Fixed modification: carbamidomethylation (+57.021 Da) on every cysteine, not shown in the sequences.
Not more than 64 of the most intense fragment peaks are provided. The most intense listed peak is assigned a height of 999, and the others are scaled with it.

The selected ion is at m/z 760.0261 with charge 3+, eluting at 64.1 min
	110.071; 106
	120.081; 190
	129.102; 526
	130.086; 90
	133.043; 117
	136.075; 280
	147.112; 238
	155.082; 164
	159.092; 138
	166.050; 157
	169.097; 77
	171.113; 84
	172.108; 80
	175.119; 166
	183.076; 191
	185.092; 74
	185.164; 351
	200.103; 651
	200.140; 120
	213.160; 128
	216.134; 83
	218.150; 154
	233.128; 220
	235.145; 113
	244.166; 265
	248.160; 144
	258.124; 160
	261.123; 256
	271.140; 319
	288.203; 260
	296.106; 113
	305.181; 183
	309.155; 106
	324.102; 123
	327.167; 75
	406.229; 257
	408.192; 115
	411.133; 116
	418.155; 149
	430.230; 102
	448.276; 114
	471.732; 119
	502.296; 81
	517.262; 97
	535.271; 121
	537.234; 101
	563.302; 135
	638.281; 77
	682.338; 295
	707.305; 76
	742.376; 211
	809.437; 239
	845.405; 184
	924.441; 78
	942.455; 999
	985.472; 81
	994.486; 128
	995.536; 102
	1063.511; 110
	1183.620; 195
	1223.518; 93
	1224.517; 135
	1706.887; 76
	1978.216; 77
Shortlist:
1. AQAWCYSKNNIPYFETSAK - 0.99
Molecular formula: C103H148N26O31S | Calculated mass: 2277.0525 Da | Bond coverage: 11 of 18 | Neutral mass: 2277.056 Da | Order not fixed by the main ion series: A1-Q2, W4-N10
Identified fragments: 120.081 is Imm-F; 129.102 is y1-H2O; 130.086 is y1-NH3; 133.043 is Imm-C(cam); 136.075 is Imm-Y; 147.112 is y1; 159.092 is Imm-W; 172.108 is a2; 183.076 is b2-NH3; 200.103 is b2; 200.140 is y2-H2O; 216.134 is int. SK; 218.150 is y2; 233.128 is int. PY-CO; 258.124 is int. AW; 261.123 is int. PY; 271.140 is b3; 296.106 is int. CY-CO; 305.181 is y3; 324.102 is int. CY; 406.229 is y4; 408.192 is int. PYF; 411.133 is int. CYS; 418.155 is int. AWC; 471.732 is y8++; 517.262 is y5-H2O; 535.271 is y5; 537.234 is int. PYFE; 638.281 is int. PYFET; 682.338 is y6; 845.405 is y7; 924.441 is y8-H2O; 942.455 is y8; 1223.518 is b10; 1224.517 is b10 isotope

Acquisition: The sample derives from Homo sapiens. The sample: clinical group: histologically normal; time: adult; material: gallbladder; extract: basic reversed-phase peptide fractionation; method: basic reversed-phase fractionation, LTQ Orbitrap Elite; fraction: 17. Protease used: trypsin. Precursor fragmentation: HCD.